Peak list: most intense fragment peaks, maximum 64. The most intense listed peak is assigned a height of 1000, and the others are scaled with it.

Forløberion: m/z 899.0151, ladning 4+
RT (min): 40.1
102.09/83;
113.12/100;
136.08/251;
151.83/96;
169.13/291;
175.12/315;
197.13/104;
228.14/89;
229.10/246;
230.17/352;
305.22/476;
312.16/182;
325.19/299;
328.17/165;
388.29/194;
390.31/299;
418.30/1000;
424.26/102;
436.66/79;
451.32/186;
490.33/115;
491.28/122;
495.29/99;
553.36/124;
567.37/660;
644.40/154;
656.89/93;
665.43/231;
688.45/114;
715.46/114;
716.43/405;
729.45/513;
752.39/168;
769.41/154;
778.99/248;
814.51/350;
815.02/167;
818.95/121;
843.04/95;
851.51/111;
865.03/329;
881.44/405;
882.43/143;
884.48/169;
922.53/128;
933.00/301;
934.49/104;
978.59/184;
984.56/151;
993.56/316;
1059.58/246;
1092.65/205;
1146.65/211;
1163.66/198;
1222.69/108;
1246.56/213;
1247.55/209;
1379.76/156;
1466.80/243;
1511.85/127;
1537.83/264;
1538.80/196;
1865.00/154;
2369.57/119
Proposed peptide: [TMTpro]-LPEGK[TMTpro]PVQVATPMVASSEAVAAEK[TMTpro]DR
Match confidence: secure
Mods: a TMTpro tag on the N-terminus, a TMTpro tag on K5 and a TMTpro tag on K24
Intensity explained: 68%
Bonds covered: 19 of 25
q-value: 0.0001
Protein: Rab11 family-interacting protein 5 (Rab11fip5, Q8R361)
Position in protein: 424-449
Measured neutral mass: 3592.031 Da
Marked peaks: 175.12 y1, 851.51 y4, 922.53 y5, 993.56 y6, 1092.65 y7, 1163.66 y8, 1379.76 y10, 1466.80 y11, 1537.83 y12, 769.41 y12++, 818.95 y13++, 884.48 y14++, 1865.00 y15, 933.00 y15++, 418.30 b1, 644.40 b3, 567.37 b5++, 665.43 b7++, 729.45 b8++, 778.99 b9++, 814.51 b10++, 865.03 b11++, 1146.65 y8-NH3, 1059.58 y18-H2O++, 390.31 a1, 169.13 PV-CO internal, 197.13 PV internal, 228.14 VQ internal, 229.10 PM internal, 325.19 PVQ internal, 328.17 PMV internal, 424.26 PVQV internal, 490.33 GK[TMTpro] internal, 495.29 PVQVA internal, 716.43 PEGK[TMTpro] internal, 305.22 cleaved tag

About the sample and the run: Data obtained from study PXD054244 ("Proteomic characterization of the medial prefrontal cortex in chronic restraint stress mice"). Biological source: Mus musculus. Protease used: trypsin. Instrument: Orbitrap Fusion Lumos.